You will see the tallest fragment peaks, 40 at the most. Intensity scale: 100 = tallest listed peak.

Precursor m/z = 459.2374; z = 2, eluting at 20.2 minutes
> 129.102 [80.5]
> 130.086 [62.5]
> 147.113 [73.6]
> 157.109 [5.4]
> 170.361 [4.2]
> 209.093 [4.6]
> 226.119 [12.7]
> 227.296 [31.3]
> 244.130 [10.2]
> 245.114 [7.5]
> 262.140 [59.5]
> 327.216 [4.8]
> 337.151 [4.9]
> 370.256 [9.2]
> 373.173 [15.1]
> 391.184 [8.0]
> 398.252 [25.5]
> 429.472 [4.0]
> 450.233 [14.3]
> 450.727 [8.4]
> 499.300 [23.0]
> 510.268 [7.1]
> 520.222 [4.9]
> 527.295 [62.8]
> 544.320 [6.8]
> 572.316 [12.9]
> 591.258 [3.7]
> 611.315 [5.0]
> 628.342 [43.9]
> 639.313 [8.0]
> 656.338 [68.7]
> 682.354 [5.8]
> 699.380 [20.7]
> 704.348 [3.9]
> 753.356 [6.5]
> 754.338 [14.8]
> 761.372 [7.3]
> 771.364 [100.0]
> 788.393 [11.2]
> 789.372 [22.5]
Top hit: RGLAEEDK - confident
Monoisotopic mass: 916.4614 Da | Precursor error: -1.3 ppm | Bonds covered: 7 of 7 | Neutral mass: 916.460 Da | Order taken from the database: none
Assigned peaks: 771.364 (b7), 129.102 (y1-18), 147.113 (y1), 656.338 (b6), 527.295 (b5), 130.086 (y1-17), 262.140 (y2), 628.342 (a6), 398.252 (b4), 499.300 (a5), 373.173 (y3-18), 754.338 (b7-17), 450.233 (precursor-18(2+)), 244.130 (y2-18), 370.256 (a4), 450.727 (precursor-17(2+)), 391.184 (y3), 639.313 (b6-17), 245.114 (y2-17), 761.372 (y7), 510.268 (b5-17), 753.356 (b7-18), 520.222 (y4), 327.216 (b3), 704.348 (y6), 591.258 (y5)

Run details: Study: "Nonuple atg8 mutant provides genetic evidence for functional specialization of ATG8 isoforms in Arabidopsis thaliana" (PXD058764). The analysed material came from Arabidopsis thaliana. Experimental condition: strain: Col-0; material: seedlings, 7-day-old; extract: streptavidin pull-down of biotinylated proteins, on-bead trypsin digest. The proteins underwent trypsin digestion. Run on Orbitrap Exploris 480, fragmented with HCD.